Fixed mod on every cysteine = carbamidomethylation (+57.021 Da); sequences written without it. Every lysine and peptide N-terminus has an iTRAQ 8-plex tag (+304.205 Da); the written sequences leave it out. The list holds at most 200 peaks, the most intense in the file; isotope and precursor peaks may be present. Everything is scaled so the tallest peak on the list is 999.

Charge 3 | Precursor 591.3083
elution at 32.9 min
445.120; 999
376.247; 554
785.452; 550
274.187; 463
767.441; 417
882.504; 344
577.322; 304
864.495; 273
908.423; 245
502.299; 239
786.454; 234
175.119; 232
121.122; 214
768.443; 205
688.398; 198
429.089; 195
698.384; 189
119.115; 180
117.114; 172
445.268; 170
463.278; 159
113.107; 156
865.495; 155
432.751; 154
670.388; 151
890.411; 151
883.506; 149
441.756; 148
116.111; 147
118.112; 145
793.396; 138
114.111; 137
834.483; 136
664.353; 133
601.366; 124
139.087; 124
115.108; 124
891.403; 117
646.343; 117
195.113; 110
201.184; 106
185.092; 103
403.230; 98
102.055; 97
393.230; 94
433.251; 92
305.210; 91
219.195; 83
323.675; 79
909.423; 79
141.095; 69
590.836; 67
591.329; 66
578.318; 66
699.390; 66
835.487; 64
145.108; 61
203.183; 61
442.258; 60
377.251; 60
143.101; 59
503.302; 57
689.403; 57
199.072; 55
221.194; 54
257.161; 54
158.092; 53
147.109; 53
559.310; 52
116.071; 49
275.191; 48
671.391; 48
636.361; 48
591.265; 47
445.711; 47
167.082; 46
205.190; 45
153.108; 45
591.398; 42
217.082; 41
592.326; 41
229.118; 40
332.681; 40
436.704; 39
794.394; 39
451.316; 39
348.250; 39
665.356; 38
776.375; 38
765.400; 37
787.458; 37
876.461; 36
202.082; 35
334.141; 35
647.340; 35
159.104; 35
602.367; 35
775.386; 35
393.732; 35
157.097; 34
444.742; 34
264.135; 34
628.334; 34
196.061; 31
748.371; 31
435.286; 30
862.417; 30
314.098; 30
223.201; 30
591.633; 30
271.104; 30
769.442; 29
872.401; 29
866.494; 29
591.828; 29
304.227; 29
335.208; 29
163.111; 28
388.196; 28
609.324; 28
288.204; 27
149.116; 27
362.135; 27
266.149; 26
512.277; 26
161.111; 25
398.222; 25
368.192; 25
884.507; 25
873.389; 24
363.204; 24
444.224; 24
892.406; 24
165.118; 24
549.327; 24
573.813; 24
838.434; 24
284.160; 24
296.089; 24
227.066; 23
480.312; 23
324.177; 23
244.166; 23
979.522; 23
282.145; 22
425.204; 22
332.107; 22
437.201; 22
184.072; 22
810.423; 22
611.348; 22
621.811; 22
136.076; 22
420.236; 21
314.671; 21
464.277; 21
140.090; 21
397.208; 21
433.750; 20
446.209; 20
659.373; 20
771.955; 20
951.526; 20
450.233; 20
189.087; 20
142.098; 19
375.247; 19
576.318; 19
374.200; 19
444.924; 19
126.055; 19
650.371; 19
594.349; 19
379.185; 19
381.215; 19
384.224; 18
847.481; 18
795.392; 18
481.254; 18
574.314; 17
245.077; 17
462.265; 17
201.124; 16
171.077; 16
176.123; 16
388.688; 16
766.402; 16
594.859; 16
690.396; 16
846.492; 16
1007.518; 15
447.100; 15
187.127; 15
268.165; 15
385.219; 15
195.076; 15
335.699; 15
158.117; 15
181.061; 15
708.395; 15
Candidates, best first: no peptide assigned
Observed mass: 1770.903 Da

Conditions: The sample material stems from Rattus rattus. Experimental condition: material: INS-1E insulinoma cells; strain: INS-1E. The proteins were cleaved with trypsin. The measurements used LTQ Orbitrap Velos as the mass spectrometer and HCD for fragmentation.